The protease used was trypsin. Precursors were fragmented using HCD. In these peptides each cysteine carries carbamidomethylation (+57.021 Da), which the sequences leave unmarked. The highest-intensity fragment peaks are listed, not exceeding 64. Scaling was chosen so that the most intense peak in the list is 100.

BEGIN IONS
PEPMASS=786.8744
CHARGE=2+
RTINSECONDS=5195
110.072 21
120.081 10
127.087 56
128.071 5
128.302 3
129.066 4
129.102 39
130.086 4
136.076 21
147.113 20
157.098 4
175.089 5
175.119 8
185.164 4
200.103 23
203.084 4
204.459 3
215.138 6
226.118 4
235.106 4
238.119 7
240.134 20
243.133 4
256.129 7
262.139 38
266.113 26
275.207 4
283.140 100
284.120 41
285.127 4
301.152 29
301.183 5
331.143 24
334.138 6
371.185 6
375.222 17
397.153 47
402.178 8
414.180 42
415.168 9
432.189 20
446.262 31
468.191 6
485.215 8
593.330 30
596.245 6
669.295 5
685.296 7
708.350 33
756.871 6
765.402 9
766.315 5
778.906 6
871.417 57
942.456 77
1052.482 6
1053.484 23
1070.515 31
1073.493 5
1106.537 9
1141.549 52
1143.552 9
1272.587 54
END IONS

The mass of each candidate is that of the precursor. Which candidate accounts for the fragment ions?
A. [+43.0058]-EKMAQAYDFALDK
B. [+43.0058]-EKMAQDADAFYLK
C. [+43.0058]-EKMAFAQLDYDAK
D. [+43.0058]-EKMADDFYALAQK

Answer: A

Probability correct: 98%
Peaks accounted for: y1 at 147.113 | y2 at 262.139 | y3 at 375.222 | y4 at 446.262 | y5 at 593.330 | y6 at 708.350 | y7 at 871.417 | y8 at 942.456 | y9 at 1070.515 | y10 at 1141.549 | y11 at 1272.587 | b2 at 301.152 | b3 at 432.189 | y1-18 at 129.102 | y1-17 at 130.086 | y9-17 at 1053.484 | b2-18 at 283.140 | b2-17 at 284.120 | b3-18 at 414.180 | b3-17 at 415.168 | b4-18 at 485.215 | b6-17 at 685.296 | internal-MA-28 at 175.089 | internal-AQ at 200.103 | internal-MA at 203.084 | internal-AY at 235.106 | internal-MAQ at 331.143 | internal-DFA at 334.138 | internal-MAQA at 402.178 | imm(F) at 120.081 | imm(Y) at 136.076